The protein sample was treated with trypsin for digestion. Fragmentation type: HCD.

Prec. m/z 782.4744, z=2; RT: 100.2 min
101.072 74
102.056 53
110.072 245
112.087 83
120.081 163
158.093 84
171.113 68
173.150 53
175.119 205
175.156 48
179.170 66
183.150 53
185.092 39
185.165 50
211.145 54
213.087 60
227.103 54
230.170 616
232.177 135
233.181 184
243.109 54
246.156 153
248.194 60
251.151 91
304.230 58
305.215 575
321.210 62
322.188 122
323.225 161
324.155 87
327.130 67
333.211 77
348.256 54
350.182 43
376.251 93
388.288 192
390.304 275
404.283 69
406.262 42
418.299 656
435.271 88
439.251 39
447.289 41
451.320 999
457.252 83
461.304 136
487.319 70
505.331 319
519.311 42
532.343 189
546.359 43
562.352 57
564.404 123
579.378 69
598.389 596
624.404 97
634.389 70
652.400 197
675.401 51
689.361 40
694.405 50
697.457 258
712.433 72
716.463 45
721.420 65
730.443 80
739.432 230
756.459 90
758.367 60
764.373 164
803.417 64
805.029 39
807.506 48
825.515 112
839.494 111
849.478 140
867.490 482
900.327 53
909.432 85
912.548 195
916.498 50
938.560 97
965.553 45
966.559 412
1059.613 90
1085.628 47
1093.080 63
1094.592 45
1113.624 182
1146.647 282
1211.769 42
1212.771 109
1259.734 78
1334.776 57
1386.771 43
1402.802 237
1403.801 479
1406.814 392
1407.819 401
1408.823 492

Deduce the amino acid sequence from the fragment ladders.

Precursor neutral mass is 1562.934 Da (m/z 782.4744, charge state 2+).

With water plus a proton (19.018) as the starting point, the y ladder from the C-terminus reads:
y1 451.320: +432.302 = K(+304.21)
y2 598.389: +147.069 = F
y3 697.457: +99.068 = V
y4 825.515: +128.058 = Q
y5 912.548: +87.033 = S
y6 1059.613: +147.065 = F
y7 1146.647: +87.034 = S
MH+ minus the last y ion: 417.29 = L/I with the terminal +304.21

b fragments, read from the N-terminus, starting with one proton (1.007):
b1 418.299: +417.292 = L/I with the terminal +304.21
b2 505.331: +87.032 = S
b3 652.400: +147.069 = F
b4 739.432: +87.032 = S
b5 867.490: +128.058 = Q
b6 966.559: +99.069 = V
b7 1113.624: +147.065 = F
From the last b ion to the whole peptide (MH+, less water): 432.31 = K(+304.21)

Peptide matched to the spectrum: (tmtpro)-LSFSQVFK(tmtpro), computed mass 1562.932 Da. The ladders do not distinguish L from I.

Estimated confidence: 0.99
Peak assignments: y1 = 451.320, b1 = 418.299, y2 = 598.389, intact tag = 305.215, b5 = 867.490, b6 = 966.559, b2 = 505.331, y7 = 1146.647, a1 = 390.304, y3 = 697.457, b4 = 739.432, b3 = 652.400, y5 = 912.548, b7 = 1113.624, F immonium = 120.081, b5-18 = 849.478, y4 = 825.515, a5 = 839.494, a6 = 938.560, a3 = 624.404, y6 = 1059.613, Q immonium = 101.072, b3-18 = 634.389, b2-18 = 487.319, b4-18 = 721.420, y4-18 = 807.506, a7 = 1085.628